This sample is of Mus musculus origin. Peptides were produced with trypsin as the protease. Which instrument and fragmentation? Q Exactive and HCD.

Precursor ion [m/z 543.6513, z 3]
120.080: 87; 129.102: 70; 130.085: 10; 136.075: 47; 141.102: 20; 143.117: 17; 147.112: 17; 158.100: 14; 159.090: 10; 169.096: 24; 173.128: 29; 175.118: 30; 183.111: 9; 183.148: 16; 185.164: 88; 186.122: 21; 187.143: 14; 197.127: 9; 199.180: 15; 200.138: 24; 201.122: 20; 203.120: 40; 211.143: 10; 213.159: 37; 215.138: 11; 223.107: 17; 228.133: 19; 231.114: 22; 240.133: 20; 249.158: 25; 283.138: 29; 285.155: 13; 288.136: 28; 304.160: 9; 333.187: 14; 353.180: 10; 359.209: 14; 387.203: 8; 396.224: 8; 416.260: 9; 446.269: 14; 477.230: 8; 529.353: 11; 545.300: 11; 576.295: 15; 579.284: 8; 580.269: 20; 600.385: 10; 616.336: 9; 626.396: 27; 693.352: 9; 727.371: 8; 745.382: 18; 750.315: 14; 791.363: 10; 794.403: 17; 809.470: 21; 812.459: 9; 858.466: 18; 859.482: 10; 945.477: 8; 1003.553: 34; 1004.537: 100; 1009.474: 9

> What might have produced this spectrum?
LVINGKPITIFQ(deam)ER (very likely)

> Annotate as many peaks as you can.
175.118	y1
304.160	y2
580.269	y4
693.352	y5
794.403	y6
1004.537	y8
213.159	b2
185.164	a2
285.155	int(ING)
120.080	imm. F

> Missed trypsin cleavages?
No missed sites.

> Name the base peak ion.
The peak at m/z 1004.537 belongs to y8, i.e. the last 8 residues (PITIFQER), charge 1+.

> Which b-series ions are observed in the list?
b2.

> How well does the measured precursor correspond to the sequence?
Compared with the calculated m/z (543.6505), the error amounts to +1.4 ppm.